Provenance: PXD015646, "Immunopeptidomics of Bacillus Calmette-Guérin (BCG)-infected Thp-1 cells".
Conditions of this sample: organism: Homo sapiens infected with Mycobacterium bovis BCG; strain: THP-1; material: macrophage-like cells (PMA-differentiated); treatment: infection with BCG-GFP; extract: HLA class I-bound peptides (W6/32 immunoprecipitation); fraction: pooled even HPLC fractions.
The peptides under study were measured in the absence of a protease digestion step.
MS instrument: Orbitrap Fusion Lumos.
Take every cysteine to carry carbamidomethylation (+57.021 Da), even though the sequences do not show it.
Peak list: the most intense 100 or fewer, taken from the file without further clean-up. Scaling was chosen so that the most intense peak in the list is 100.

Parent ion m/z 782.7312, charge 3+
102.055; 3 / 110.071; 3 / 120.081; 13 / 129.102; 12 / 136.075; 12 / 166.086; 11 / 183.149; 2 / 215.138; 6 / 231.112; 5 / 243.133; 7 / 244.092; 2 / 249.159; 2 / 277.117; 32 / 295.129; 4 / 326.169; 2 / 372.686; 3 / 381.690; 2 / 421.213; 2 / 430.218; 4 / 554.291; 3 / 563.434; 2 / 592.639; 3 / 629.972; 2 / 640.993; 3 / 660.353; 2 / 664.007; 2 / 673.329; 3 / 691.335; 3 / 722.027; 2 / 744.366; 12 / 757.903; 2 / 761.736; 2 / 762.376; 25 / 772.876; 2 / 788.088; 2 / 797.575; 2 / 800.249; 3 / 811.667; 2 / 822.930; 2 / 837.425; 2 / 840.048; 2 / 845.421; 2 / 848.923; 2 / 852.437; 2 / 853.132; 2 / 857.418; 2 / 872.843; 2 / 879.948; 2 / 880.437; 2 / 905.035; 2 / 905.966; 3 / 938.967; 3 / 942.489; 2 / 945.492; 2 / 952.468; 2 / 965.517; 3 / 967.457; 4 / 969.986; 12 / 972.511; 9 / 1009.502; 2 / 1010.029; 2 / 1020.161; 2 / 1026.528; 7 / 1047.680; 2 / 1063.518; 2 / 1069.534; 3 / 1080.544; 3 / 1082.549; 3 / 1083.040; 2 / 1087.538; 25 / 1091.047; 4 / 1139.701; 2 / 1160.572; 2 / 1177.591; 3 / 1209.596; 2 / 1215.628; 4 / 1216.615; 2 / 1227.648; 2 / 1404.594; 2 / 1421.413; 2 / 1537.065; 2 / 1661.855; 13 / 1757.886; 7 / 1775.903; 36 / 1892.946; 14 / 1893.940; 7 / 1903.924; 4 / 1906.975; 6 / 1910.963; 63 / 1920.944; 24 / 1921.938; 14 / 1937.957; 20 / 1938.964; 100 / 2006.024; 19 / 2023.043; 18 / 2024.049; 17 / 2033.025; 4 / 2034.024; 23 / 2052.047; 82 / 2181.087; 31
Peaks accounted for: {"166.086": "y1 +F", "295.129": "y2 +E", "243.133": "b2 +EL", "691.335": "b5 +YRE", "762.376": "b6 +A", "381.690": "b6 2+", "430.218": "b7 2+ +P", "972.511": "b8 +I", "1087.538": "b9 +D", "1215.628": "b10 +K", "757.903": "b13 2+ +KGN", "1661.855": "b14 +F", "1775.903": "b15 +N", "1938.964": "b16 +Y", "969.986": "b16 2+", "2052.047": "b17 +I", "1026.528": "b17 2+", "2181.087": "b18 +E", "1091.047": "b18 2+", "277.117": "y2-H2O", "673.329": "b5-H2O", "372.686": "b6-H2O 2+", "421.213": "b7-H2O 2+", "1069.534": "b9-H2O", "1757.886": "b15-H2O", "879.948": "b15-NH3 2+", "1920.944": "b16-H2O", "2034.024": "b17-H2O", "102.055": "a1", "215.138": "a2", "1910.963": "a16", "2024.049": "a17", "326.169": "PID internal", "120.081": "immonium F", "136.075": "immonium Y", "1921.938": "b16-H2O iso1"}
Match: ELYREAPIDKKGNFNYIEF (99%)
PTMs: none
Molecular formula: C109H160N26O32
Mass error: +1.1 ppm
Share of listed intensity explained: 72%
Bond coverage: 13 of 18
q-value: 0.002